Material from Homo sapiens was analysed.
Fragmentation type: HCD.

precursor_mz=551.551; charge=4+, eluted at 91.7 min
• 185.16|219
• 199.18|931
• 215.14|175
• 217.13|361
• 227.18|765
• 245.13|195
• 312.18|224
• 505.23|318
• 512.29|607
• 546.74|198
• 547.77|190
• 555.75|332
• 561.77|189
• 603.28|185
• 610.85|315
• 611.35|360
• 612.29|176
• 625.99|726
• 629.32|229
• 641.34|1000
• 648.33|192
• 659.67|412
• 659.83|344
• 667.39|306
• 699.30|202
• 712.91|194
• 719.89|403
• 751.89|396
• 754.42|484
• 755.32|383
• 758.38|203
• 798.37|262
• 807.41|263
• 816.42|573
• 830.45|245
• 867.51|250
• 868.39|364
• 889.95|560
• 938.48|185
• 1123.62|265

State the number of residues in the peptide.
Length: 20 residues.

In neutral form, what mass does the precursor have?
It comes to 2202.175 Da, via (m/z − 1.00728) × 4.

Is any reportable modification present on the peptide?
Affirmative: deamidation on Q6.

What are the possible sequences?
1. ILTPFQ(+0.98)GQGHGAQLLETVHR, good
2. ILTPFQGQ(+0.98)GHGAQLLETVHR, speculative
3. ILTPFQGQGHGAQLLETVHR as its M+1 isotope, speculative

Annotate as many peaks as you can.
312.18 y2, 512.29 y4, 641.34 y5, 754.42 y6, 867.51 y7, 1123.62 y10, 751.89 y14²⁺, 816.42 y15²⁺, 889.95 y16²⁺, 938.48 y17²⁺, 625.99 y17³⁺, 659.67 y18³⁺, 227.18 b2, 807.41 y15-H2O²⁺, 659.83 b13-H2O²⁺, 199.18 a2, 215.14 int. LT, 217.13 int. PF-CO, 245.13 int. PF

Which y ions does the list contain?
y2, y4, y5, y6, y7, y10, y14, y15, y16, y17 and y18.

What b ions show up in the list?
b2.

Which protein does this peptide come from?
Histone acetyltransferase type B catalytic subunit (HAT1, O14929), residues 243 to 262.

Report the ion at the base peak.
The signal at m/z 641.34 corresponds to y5, namely the last 5 residues (ETVHR), charge 1+.